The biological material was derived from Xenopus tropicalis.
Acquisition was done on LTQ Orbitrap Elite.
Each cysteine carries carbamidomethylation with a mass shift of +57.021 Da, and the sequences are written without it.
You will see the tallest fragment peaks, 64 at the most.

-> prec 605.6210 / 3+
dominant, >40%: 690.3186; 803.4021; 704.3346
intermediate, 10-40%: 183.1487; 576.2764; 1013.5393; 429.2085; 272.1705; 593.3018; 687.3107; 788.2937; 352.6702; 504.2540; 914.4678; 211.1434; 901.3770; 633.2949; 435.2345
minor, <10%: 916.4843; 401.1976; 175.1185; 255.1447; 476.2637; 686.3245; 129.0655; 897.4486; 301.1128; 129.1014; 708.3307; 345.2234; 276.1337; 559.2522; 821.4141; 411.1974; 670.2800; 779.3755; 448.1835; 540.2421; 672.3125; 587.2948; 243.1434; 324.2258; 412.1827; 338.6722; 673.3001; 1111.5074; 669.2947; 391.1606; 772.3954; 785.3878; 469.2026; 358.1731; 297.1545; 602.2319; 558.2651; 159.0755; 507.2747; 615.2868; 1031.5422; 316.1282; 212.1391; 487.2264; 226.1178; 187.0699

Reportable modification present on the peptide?
Yes, record phosphorylation on S12.

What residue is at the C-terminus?
Arginine, symbol R.

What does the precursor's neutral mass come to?
Computed: 1813.841 Da. Method: (m/z − 1.00728) × 3.

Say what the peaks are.
159.0755: int DA-CO, 175.1185: y1+, 183.1487: int PL-CO, 187.0699: int DA, 211.1434: int PL, 226.1178: b2-NH3+, 243.1434: b2+, 255.1447: y2-NH3+, 272.1705: y2+, 276.1337: int FQ, 301.1128: int NDA, 324.2258: int PLL, 352.6702: b6++, 358.1731: b3+, 401.1976: b7++, 411.1974: b4-H2O+, 412.1827: b4-NH3+, 429.2085: b4+, 435.2345: y3+, 448.1835: int NDAF, 504.2540: y4-H3PO4+, 507.2747: y9-H3PO4++, 558.2651: b5-H2O+, 559.2522: b5-NH3+, 576.2764: b5+, 602.2319: y4+, 633.2949: y5-H3PO4+, 686.3245: b6-H2O+, 687.3107: b6-NH3+, 690.3186: y6-H3PO4+, 704.3346: b6+, 788.2937: y6+, 803.4021: y7-H3PO4+, 897.4486: b8-NH3+, 901.3770: y7+, 914.4678: b8+, 916.4843: y8-H3PO4+, 1013.5393: y9-H3PO4+, 1111.5074: y9+

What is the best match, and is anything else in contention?
KNDAFQPLLGES(+79.97)YPR
Confidence: almost certain

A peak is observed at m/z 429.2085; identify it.
The ion b4+ gives the peak at m/z 429.2085; it corresponds to the first 4 residues (KNDA), charge 1+.

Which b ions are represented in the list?
b2, b3, b4, b5, b6, b7 and b8.

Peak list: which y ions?
y1, y2, y3, y4, y6, y7 and y9.

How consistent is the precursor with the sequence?
That is an error of +0.6 ppm, since the calculated m/z is 605.6206.